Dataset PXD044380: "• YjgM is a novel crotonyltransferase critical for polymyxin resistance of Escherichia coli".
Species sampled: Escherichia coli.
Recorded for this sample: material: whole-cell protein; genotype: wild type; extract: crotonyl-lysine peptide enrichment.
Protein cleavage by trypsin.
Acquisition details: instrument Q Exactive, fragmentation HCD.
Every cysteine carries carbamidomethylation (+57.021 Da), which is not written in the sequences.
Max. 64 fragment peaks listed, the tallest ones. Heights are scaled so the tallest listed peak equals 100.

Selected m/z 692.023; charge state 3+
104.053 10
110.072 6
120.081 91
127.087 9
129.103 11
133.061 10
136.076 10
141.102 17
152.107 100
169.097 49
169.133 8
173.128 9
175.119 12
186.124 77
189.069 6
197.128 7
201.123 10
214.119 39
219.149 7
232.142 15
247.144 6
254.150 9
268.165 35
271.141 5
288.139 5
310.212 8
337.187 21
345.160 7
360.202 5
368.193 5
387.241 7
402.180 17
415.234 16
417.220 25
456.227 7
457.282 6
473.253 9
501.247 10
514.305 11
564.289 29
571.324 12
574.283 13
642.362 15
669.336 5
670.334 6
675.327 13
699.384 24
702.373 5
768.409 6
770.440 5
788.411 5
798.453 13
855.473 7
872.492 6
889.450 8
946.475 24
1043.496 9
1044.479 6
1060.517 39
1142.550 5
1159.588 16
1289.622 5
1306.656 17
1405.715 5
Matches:
#1 NVMGVPAVFVNGK[+68.0262]EFGQGR | 99%
Share of listed intensity explained: 67%; Cleavages seen: 15 of 18; Taxon: Escherichia coli
Ions assigned:
104.053 10 Imm-M
110.072 6 n/a
120.081 91 Imm-F
127.087 9 n/a
129.103 11 n/a
133.061 10 n/a
136.076 10 n/a
141.102 17 PA-CO internal
152.107 100 n/a
169.097 49 PA internal
169.133 8 VP-CO internal
173.128 9 n/a
175.119 12 y1
186.124 77 a2
189.069 6 MG internal
197.128 7 VP internal
201.123 10 n/a
214.119 39 b2
219.149 7 VF-CO internal
232.142 15 y2
247.144 6 VF internal
254.150 9 GK[+68.0262] internal
268.165 35 VPA internal
271.141 5 VNG internal
288.139 5 VMG internal
310.212 8 n/a
337.187 21 n/a
345.160 7 b3
360.202 5 y3
368.193 5 NGK[+68.0262] internal
387.241 7 n/a
402.180 17 b4
415.234 16 PAVF internal
417.220 25 y4
456.227 7 n/a
457.282 6 n/a
473.253 9 a5
501.247 10 b5
514.305 11 PAVFV internal
564.289 29 y5
571.324 12 n/a
574.283 13 n/a
642.362 15 n/a
669.336 5 b7
670.334 6 n/a
675.327 13 y6-H2O
699.384 24 n/a
702.373 5 n/a
768.409 6 b8
770.440 5 n/a
788.411 5 n/a
798.453 13 n/a
855.473 7 n/a
872.492 6 n/a
889.450 8 y7
946.475 24 y8
1043.496 9 y9-NH3
1044.479 6 n/a
1060.517 39 y9
1142.550 5 y10-NH3
1159.588 16 y10
1289.622 5 y11-NH3
1306.656 17 y11
1405.715 5 y12